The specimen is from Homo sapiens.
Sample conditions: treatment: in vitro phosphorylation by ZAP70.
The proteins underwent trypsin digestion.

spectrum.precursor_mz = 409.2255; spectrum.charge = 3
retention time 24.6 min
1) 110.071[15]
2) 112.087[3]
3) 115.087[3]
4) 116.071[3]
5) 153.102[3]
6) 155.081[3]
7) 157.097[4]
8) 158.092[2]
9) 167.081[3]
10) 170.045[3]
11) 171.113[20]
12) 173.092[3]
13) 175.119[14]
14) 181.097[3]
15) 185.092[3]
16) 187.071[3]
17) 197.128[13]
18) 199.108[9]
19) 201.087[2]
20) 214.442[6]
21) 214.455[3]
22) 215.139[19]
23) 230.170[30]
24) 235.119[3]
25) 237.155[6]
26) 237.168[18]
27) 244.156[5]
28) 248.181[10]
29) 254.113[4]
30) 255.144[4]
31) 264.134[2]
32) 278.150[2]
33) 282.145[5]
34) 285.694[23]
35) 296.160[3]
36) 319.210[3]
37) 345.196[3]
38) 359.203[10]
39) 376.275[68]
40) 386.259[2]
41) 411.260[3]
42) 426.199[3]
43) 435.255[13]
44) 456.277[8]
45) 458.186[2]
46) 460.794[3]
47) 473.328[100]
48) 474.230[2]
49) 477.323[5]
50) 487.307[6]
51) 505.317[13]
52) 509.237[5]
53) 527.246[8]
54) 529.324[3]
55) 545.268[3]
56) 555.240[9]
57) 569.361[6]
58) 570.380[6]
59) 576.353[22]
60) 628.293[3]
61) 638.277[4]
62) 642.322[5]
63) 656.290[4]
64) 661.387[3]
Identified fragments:
y2 473.328
y1 376.275
whole tag 230.170
y3^2 285.694
a2 171.113
y2^2 237.168
b2 199.108
internal PPSSGE 555.240
b6 527.246
y3 570.380
internal PPS 282.145
b6-18 509.237
b7 656.290
b7-18 638.277
internal PS-28 157.097
b2-18 181.097
internal PS 185.092
a7 628.293
internal PPSSG 426.199
internal PS-18 167.081
b3 296.160
internal GE 187.071
internal PPS-18 264.134
b3-18 278.150
internal PSSGE 458.186
Ranked matches:
1. TPPSSGEPPK(+229.16) | 0.99
PTMs: a TMT 6/10/11-plex tag on K10
Theoretical neutral mass: 1224.6553 Da
Intensity explained: 59%
Neutral mass: 1224.655 Da